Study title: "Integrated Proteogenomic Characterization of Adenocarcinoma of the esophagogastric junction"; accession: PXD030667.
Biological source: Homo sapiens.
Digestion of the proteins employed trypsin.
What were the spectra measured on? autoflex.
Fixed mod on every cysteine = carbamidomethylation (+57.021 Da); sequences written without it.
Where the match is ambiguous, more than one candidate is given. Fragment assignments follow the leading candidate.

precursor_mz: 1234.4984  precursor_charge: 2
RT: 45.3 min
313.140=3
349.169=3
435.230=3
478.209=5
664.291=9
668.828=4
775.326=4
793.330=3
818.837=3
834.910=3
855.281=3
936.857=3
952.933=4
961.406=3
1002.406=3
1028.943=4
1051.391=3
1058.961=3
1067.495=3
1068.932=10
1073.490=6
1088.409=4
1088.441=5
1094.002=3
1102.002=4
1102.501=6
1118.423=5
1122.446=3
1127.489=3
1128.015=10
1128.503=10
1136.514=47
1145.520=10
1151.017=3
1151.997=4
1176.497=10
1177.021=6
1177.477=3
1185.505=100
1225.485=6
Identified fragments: y3 = 349.169; y4 = 478.209; y5 = 664.291; y6 = 793.330; y8 = 1088.441; y18(2+) = 1151.017; y6-18 = 775.326; y17-98(2+) = 1073.490; y18-98(2+) = 1102.002; b16-18(2+) = 1051.391; b17-98(2+) = 1068.932; parent-98(2+) = 1185.505; parent-18(2+) = 1225.485; y18-98(2+) M+1 = 1102.501
Ranked matches:
1. S[+79.9663]GELEQEEERLS[+79.9663]KEWEDSK (prob. 90%)
PTMs: phosphorylation on S1 and phosphorylation on S12 | Elemental formula: C96H152N26O46P2 | Theoretical neutral mass: 2466.9829 Da | Precursor error: -0.3 ppm | Backbone bonds with an ion: 6 of 18 | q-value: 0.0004 | Protein match: Chromogranin-A (CHGA, P10645) | Position in protein: 322-340 | Observed mass: 2466.982 Da | Stretches of unproven order: G2-L11, S12-K13, D17-K19